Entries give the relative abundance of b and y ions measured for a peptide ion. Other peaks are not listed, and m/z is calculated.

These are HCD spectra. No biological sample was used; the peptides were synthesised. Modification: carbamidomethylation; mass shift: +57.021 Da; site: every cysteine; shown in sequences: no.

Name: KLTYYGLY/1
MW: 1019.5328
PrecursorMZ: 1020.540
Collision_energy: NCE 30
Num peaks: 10
182.081 11 y(1)
242.186 21 b(2)
295.165 18 y(2)
343.234 41 b(3)
506.297 67 b(4)
515.250 17 y(4)
669.361 83 b(5)
678.313 11 y(5)
726.382 37 b(6)
839.466 100 b(7)

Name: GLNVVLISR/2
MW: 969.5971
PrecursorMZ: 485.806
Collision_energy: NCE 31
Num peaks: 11
171.113 16 b(2)
175.119 17 y(1)
262.151 8 y(2)
285.156 38 b(3)
375.235 16 y(3)
384.224 12 b(4)
483.293 3 b(5)
488.319 57 y(4)
587.388 100 y(5)
686.456 24 y(6)
800.499 37 y(7)

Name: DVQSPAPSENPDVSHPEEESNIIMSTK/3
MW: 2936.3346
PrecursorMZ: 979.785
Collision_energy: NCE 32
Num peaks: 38
147.113 11 y(1)
215.103 62 b(2)
248.160 15 y(2)
335.193 39 y(3)
343.161 91 b(3)
430.193 42 b(4)
466.233 54 y(4)
527.246 3 b(5)
579.317 27 y(5)
598.283 6 b(6)
689.332 17 y(12)++
692.401 4 y(6)
757.861 7 y(13)++
801.377 4 y(14)++
806.444 4 y(7)
850.912 8 y(15)++
893.476 10 y(8)
908.425 7 y(16)++
956.951 44 y(17)++
1013.973 18 y(18)++
1022.519 9 y(9)
1078.494 12 y(19)++
1122.010 16 y(20)++
1122.506 19 b(11)
1151.561 9 y(10)
1170.537 100 y(21)++
1206.055 16 y(22)++
1236.562 3 b(23)++
1254.582 54 y(23)++
1280.604 4 y(11)
1298.098 12 y(24)++
1336.602 2 b(13)
1377.657 75 y(12)
1514.716 12 y(13)
1601.748 18 y(14)
1700.816 7 y(15)
1815.843 3 y(16)
1912.896 9 y(17)

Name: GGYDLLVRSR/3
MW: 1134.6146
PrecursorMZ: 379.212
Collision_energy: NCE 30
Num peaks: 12
115.050 7 b(2)
175.119 7 y(1)
259.164 2 y(4)++
262.151 2 y(2)
315.706 9 y(5)++
372.248 57 y(6)++
418.252 1 y(3)
429.761 100 y(7)++
511.293 33 y(8)++
517.320 2 y(4)
539.804 6 y(9)++
630.405 2 y(5)